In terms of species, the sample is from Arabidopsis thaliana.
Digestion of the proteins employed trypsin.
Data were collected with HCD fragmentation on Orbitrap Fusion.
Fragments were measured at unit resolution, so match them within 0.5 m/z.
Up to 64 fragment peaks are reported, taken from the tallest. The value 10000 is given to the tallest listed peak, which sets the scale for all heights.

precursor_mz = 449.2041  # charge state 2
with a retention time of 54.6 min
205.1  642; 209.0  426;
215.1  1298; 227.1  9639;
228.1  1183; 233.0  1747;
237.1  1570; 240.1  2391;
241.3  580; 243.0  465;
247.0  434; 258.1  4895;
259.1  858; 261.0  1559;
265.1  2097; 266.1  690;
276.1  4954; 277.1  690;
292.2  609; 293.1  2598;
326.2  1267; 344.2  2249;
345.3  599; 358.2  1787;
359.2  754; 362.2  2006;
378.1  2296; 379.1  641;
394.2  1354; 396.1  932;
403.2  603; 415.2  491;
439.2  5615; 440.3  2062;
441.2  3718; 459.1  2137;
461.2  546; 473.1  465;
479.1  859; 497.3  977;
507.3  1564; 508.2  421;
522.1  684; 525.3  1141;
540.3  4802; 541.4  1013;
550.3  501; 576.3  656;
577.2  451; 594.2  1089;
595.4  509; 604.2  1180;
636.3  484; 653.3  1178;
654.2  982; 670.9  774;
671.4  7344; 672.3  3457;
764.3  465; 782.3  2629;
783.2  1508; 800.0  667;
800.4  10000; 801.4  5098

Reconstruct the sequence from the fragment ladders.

The precursor sits at m/z 449.2041 with charge 2+, so the neutral mass is 896.394 Da.

Reading the y ions from the C-terminus, with water plus a proton (19.018) as the start:
y2 276.1: +257.1 = a gap that fits A + W, or E + K/Q, or R + T (order open)
y3 439.2: +163.1 = Y
y4 540.3: +101.1 = T
y5 671.4: +131.1 = M
y6 800.4: +129.0 = E
Going from the last y ion to the whole peptide (MH+): 97.0 = P

Starting from a proton (1.007), the b series reads from the N-terminus:
b2 227.1: +226.1 = a gap that fits E + P, or L/I + L/I (order open)
b3 358.2: +131.1 = M
b4 459.1: +100.9 = T
Interval from the last b ion to the full peptide (MH+ less H2O): 420.3 = an unassigned stretch

What the steps support is PEMTY[257.1 Da]; they leave the rest open.

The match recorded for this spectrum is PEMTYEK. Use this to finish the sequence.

EK weighs 257.138, for the gap of 257.1.
Total: 896.395 Da calculated, 896.394 Da from the precursor.

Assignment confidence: almost certain, 99%
Peak annotations: {"b2": 227.1, "y2": 276.1, "b3": 358.2, "y3": 439.2, "b4": 459.1, "y4": 540.3, "y4 M+1": 541.4, "b5-18": 604.2, "y5-18": 653.3, "y5": 671.4, "y5 M+1": 672.3, "y6-18": 782.3, "y6-18 M+1": 783.2, "y6": 800.4, "y6 M+1": 801.4}